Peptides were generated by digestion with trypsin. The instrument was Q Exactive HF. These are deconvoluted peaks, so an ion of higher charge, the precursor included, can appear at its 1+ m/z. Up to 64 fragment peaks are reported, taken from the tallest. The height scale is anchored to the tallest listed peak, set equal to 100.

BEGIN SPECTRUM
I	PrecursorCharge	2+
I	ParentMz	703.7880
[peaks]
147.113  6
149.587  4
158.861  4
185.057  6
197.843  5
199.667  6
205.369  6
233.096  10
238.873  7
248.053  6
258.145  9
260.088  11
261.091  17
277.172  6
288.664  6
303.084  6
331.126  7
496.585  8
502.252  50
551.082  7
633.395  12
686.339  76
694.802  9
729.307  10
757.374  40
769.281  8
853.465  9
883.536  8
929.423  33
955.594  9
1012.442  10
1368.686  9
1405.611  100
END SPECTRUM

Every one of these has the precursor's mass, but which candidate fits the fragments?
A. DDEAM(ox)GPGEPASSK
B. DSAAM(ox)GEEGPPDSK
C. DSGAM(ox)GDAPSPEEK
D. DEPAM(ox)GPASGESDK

C, peptide DSGAM(ox)GDAPSPEEK. In terms of matched b and y ions, the counts are 1 for A, 1 for B, 7 for C and 1 for D.

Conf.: high, 99%
Assignments:
m/z 147.113: y1
m/z 502.252: y4
m/z 686.339: y6
m/z 757.374: y7
m/z 929.423: y9
m/z 260.088: b3
m/z 331.126: b4
m/z 258.145: y2-H2O
m/z 185.057: b2-H2O